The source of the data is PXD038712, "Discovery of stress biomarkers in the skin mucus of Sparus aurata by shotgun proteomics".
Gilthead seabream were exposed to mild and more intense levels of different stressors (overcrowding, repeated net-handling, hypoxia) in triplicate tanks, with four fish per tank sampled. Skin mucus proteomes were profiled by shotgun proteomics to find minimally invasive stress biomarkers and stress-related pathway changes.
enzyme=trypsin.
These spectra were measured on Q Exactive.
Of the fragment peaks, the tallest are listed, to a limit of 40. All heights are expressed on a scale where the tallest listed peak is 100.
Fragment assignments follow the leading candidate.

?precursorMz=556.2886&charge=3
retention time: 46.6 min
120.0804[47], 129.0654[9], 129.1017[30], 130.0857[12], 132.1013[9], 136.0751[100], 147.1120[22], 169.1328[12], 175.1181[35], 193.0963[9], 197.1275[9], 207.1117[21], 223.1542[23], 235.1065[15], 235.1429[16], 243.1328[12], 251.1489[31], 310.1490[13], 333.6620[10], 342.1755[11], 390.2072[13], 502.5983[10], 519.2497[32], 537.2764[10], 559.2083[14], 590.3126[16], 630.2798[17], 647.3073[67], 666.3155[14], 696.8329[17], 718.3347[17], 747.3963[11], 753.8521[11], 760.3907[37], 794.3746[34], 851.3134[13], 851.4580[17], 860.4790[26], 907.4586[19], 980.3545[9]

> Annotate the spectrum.
mz,ion
175.1181,y1 +R
390.2072,y3 +QS
519.2497,y4 +E
647.3073,y5 +Q
760.3907,y6 +L
310.1490,b3 +TAH
537.2764,b5 +LN
666.3155,b6 +E
333.6620,b6++
794.3746,b7 +Q
907.4586,b8 +L
630.2798,y5-NH3

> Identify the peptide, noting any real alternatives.
TAHLNEQLLQEQSR (prob. 0.99)

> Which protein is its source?
CAP-Gly domain containing linker protein 1 (CLIP1, A0A671VVG4), residues 939 to 952.